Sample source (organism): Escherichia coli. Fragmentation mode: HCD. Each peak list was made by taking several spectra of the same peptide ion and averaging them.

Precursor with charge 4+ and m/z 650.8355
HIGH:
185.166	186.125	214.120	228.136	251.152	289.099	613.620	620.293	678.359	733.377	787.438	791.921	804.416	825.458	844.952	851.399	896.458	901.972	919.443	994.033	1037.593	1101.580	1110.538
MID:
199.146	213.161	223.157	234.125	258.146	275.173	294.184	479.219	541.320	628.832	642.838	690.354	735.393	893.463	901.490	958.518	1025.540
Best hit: LVYEHTAKGDVAALNVDALTEN(+0.98)QK (highly likely)
Modifications: deamidation on N22
Molecular formula: C113H182N30O40
Bond coverage: 9 of 23
Protein match: Leucine--tRNA ligase (leuS, P07813)
Residues the ladder does not order: L1-V2, Y3-A12, L14-N15, T20-N22, Q23-K24
Peak assignments: a_2 at 185.166 | b_2 at 213.161 | y_2-17 at 258.146 | y_2 at 275.173 | y_5 at 620.293 | b_12(2+) at 642.838 | b_13(2+) at 678.359 | y_6 at 733.377 | b_15(2+) at 791.921 | y_7 at 804.416 | y_8 at 919.443